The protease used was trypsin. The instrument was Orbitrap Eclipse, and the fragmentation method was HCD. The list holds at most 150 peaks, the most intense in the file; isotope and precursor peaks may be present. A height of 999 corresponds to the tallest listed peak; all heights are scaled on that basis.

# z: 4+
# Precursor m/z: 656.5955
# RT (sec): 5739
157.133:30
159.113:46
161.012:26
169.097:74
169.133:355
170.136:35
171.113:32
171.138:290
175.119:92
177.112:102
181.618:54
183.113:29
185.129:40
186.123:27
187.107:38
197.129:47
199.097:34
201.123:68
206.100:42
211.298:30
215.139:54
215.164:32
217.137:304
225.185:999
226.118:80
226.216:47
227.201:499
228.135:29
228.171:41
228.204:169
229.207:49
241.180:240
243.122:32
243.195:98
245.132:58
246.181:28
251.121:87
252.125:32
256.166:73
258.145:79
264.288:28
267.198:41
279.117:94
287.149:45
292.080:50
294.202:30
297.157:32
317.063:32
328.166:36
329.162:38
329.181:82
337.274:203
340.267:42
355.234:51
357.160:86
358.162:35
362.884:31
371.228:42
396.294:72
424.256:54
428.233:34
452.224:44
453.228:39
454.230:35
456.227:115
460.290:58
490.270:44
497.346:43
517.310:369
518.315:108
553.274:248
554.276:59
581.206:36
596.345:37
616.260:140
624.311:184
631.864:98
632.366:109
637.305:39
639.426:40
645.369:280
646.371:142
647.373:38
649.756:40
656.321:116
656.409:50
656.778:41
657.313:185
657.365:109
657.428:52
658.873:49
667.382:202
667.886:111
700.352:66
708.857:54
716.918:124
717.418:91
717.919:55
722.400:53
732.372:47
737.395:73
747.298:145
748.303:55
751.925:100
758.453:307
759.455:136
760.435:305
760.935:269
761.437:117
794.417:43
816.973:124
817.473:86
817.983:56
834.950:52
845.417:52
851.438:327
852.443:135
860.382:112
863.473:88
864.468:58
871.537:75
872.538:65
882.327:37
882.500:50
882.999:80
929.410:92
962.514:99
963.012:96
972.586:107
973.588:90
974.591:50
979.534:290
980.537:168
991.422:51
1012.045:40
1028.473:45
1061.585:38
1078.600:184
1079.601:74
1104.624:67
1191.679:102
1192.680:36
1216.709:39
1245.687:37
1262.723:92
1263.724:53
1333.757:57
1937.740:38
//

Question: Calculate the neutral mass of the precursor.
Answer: The m/z less the proton mass (1.00728), all multiplied by 4, is 2622.353 Da.

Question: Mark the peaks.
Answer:
175.119 y1
452.224 y3
553.274 y4
624.311 y5
737.395 y6
851.438 y7
979.534 y8
490.270 y8(2+)
1078.600 y9
1191.679 y10
596.345 y10(2+)
1262.723 y11
631.864 y11(2+)
1333.757 y12
667.382 y12(2+)
716.918 y13(2+)
760.435 y14(2+)
816.973 y15(2+)
882.500 y16(2+)
962.514 y17(2+)
1012.045 y18(2+)
245.132 b2
700.352 b7
860.382 b8
991.422 b9
1245.687 y11-NH3
658.873 y12-NH3(2+)
751.925 y14-NH3(2+)
217.137 a2
226.118 int(PAG)
256.166 int(AAL)
258.145 int(SVA)
329.181 int(SVAA)
355.234 int(VAAL)
357.160 int(MPAG)
371.228 int(LSVA)
456.227 int(PAGMV)
616.260 int(PAGMVC[Carbamidomethyl])
358.162 int(MPAG) iso1
554.276 y4 iso1
632.366 y11(2+) iso1
667.886 y12(2+) iso1
717.418 y13(2+) iso1
717.919 y13(2+) iso2
760.935 y14(2+) iso1
761.437 y14(2+) iso2
817.473 y15(2+) iso1
852.443 y7 iso1
882.999 y16(2+) iso1
963.012 y17(2+) iso1
980.537 y8 iso1
1079.601 y9 iso1
1192.680 y10 iso1
1263.724 y11 iso1

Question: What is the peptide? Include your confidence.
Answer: LMPAGMVC[Carbamidomethyl]MLSVAALVKNLATYNR [99%]
Looks chimeric with: MFLTTGVIMTLLQGSVVR/3 at m/z 656.03, with b2 279.117, y4 460.290, y5 517.310, y6 645.369, y7 758.453, b8 863.473, y8 871.537, y9 972.586, y11 1216.709